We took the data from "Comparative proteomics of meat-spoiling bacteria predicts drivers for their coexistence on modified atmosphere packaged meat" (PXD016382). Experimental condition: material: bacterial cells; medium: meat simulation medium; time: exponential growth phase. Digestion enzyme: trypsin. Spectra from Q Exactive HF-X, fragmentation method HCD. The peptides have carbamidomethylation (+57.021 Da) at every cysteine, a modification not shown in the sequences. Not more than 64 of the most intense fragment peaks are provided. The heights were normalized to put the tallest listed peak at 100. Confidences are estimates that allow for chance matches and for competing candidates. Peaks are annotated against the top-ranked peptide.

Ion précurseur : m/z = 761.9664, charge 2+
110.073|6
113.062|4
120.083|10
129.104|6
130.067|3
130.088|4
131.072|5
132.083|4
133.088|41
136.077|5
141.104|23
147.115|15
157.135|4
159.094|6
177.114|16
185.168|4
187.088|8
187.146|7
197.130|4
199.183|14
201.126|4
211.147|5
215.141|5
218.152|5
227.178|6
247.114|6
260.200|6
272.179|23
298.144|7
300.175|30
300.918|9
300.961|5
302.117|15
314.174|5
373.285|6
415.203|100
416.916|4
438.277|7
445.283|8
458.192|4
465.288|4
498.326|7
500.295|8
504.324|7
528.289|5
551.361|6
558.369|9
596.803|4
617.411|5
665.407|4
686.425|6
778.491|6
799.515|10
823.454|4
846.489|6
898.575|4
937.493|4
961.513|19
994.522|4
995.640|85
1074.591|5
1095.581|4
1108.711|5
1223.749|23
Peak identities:
  147.115 y1
  218.152 y2
  445.283 y4
  558.369 y5
  686.425 y6
  799.515 y7
  898.575 y8
  995.640 y9
  498.326 y9^2
  1108.711 y10
  1223.749 y11
  300.175 b2
  415.203 b3
  528.289 b4
  129.104 y1-18
  130.088 y1-17
  201.126 y2-17
  272.179 a2
  500.295 a4
  197.130 PV internal
  211.147 LP internal
  302.117 WD internal
  438.277 PVLQ internal
  551.361 PVLQI internal
  665.407 PVLQIN internal
  159.094 W immonium
Top hit: LWDLPVLQINIAK, 0.99
Elemental formula: C73H119N17O18
Matched intensity: 59%
Taxon: Carnobacterium maltaromaticum
Order taken from the database: L1-W2, N10-I11
Probable second peptide in the scan: IITHPNFNGNTLDNDIMLIK, 3+, precursor 761.74. Ions: b2 227.178, y2 260.200, y3 373.285, b4 465.288, y4 504.324, y5 617.411, b7 823.454, y7 846.489, y8 961.513, b9 994.522